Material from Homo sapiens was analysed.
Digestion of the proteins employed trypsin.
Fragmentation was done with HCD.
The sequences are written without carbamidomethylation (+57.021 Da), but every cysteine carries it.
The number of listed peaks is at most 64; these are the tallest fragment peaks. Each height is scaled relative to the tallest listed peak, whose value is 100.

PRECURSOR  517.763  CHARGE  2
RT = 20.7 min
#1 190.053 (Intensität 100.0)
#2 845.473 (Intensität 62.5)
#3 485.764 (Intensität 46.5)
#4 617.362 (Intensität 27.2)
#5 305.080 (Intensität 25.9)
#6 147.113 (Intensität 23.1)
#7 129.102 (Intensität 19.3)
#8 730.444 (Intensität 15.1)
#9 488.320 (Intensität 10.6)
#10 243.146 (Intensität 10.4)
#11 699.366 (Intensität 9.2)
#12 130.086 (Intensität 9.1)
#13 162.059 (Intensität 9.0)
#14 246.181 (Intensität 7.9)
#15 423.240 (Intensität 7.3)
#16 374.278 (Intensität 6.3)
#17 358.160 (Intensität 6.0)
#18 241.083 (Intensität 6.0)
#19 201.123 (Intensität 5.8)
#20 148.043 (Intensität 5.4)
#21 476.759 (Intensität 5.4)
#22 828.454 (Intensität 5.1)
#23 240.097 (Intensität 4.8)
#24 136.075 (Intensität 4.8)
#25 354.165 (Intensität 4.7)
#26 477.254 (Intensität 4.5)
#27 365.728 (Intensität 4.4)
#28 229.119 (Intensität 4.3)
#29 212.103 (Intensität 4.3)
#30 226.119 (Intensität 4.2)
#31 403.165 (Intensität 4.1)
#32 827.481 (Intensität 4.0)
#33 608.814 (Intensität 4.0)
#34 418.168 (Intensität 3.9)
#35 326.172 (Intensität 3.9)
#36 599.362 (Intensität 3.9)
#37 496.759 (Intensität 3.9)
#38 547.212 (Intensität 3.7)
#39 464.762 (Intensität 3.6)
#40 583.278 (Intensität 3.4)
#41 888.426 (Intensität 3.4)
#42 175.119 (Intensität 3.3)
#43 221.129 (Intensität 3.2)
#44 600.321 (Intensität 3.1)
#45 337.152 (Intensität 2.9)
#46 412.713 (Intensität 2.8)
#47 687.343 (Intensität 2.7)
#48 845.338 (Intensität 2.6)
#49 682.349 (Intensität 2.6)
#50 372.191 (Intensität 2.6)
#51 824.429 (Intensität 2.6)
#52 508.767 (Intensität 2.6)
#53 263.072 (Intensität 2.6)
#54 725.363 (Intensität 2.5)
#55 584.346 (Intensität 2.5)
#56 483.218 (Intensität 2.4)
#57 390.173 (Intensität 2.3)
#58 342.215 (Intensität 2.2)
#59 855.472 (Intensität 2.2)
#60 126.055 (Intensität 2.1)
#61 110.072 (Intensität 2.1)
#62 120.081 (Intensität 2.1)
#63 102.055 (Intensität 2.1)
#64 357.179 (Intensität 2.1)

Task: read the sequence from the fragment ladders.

Taking the precursor at m/z 517.763 with its charge of 2+, we get a neutral mass of 1033.511 Da.

The y ladder begins at 19.018 (water plus a proton) and is read from the C-terminus:
y1 147.113: +128.095 = K
y2 246.181: +99.068 = V
y3 374.278: +128.097 = K
y4 488.320: +114.042 = N
y5 617.362: +129.042 = E
y6 730.444: +113.082 = L/I
y7 845.473: +115.029 = D
Last y -> MH+ (whole peptide): 189.05 = M(+15.99) with the terminal +42.01

The b ions, taken from the N-terminus, build up from a proton (1.007):
b1 190.053: +189.046 = M(+15.99) with the terminal +42.01
b2 305.080: +115.027 = D
b3 418.168: +113.088 = L/I
b4 547.212: +129.044 = E

This spectrum was matched to (+42.01)-M(+15.99)DLENKVK, which has a computed mass of 1033.511 Da. Telling L from I takes more than these masses.

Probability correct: 99%
Ions assigned: 102.06: imm E, 129.10: y1-H2O, 130.09: y1-NH3, 147.11: y1, 162.06: a1, 190.05: b1, 201.12: internal DL-CO, 229.12: internal DL, 241.08: b2-CH4SO, 243.15: internal NK, 246.18: y2, 305.08: b2, 342.22: internal NKV, 354.17: b3-CH4SO, 357.18: internal LEN, 358.16: internal DLE, 365.73: y6^2, 372.19: internal ENK, 374.28: y3, 390.17: a3, 418.17: b3, 423.24: y7^2, 485.76: p-CH4SO^2, 488.32: y4, 547.21: b4, 617.36: y5, 730.44: y6, 828.45: y7-NH3, 845.47: y7